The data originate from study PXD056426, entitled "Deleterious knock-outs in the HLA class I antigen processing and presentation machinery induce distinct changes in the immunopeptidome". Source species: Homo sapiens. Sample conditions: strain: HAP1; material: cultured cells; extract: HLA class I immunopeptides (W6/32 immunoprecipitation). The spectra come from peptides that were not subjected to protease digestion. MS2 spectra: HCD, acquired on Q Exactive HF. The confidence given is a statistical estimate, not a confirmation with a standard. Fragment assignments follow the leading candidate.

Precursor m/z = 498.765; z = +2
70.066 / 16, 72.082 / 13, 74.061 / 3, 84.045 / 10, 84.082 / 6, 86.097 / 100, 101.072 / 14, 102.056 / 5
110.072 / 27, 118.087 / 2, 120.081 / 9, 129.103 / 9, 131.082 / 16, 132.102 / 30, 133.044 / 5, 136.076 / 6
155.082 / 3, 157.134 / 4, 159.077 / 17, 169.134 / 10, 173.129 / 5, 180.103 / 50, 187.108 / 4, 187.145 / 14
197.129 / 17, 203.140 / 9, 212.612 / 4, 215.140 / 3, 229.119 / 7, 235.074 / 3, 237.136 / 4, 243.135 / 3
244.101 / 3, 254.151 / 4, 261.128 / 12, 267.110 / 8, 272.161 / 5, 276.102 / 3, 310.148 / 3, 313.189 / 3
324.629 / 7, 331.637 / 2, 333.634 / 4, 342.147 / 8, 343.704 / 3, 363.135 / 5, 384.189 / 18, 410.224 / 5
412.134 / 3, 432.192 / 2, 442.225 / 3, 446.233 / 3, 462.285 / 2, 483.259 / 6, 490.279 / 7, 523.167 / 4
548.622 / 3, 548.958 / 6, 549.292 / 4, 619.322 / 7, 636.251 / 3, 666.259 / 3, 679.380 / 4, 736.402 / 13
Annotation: y1 (118.087); y3 (384.189); y4 (483.259); y6 (679.380); y7 (736.402); y8²⁺ (442.225); b2 (261.128); y2-H2O (229.119); y8-CH4SO²⁺ (410.224); b2-CH4SO (197.129); b3-CH4SO (254.151); imm P (70.066); imm V (72.082); imm E-H2O (84.045); imm L/I (86.097); imm E (102.056); imm H (110.072)
Candidate: LM[Oxidation]GPVVHEV
Estimated confidence: 99%
PTMs: oxidation on M2 | Share of listed intensity explained: 44% | Cleavages seen: 6 of 8 | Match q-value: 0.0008 | Protein: Pericentrin (PCNT, O95613) | Residues: 1755-1763